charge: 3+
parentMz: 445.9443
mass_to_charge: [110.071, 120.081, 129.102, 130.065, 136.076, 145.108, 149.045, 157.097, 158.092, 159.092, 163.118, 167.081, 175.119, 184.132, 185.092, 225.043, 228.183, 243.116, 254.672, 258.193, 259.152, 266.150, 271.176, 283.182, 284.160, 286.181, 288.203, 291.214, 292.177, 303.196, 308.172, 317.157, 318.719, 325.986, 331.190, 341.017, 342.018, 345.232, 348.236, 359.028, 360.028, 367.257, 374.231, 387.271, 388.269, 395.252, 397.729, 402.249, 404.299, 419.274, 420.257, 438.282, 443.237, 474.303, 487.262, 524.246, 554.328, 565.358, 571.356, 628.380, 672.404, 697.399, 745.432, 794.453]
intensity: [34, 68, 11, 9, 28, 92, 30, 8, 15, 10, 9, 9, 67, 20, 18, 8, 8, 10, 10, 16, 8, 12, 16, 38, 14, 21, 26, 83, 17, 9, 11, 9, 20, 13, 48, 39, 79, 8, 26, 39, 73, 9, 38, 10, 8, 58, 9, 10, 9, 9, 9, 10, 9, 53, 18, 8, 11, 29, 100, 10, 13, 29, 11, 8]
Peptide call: (itraq4)-LHLGVTPSVLR (prob. 0.99)
Modifications: an iTRAQ 4-plex tag on the N-terminus; Observed mass: 1334.811 Da; Termini: one end was not made by the enzyme
Ions assigned:
- 571.356: y(5)
- 145.108: intact tag
- 175.119: y(1)
- 395.252: b(2)
- 474.303: y(4)
- 283.182: b(4)(2+)
- 374.231: b(6)-H2O(2+)
- 110.071: imm H
- 565.358: b(4)
- 288.203: y(2)
- 286.181: y(5)(2+)
- 258.193: b(1)
- 271.176: y(2)-NH3
- 158.092: y(1)-NH3
- 284.160: int PSV
- 672.404: y(6)
- 266.150: int PSV-H2O
- 308.172: int HLG
- 554.328: y(5)-NH3
- 254.672: b(3)(2+)
- 387.271: y(3)
- 367.257: a(2)

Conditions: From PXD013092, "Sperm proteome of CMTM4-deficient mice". Taxonomy: Mus musculus. The sample: material: sperm; itraq mix: Cmtm4 knockout and wild type. The digesting enzyme was trypsin. Instrument = Q Exactive.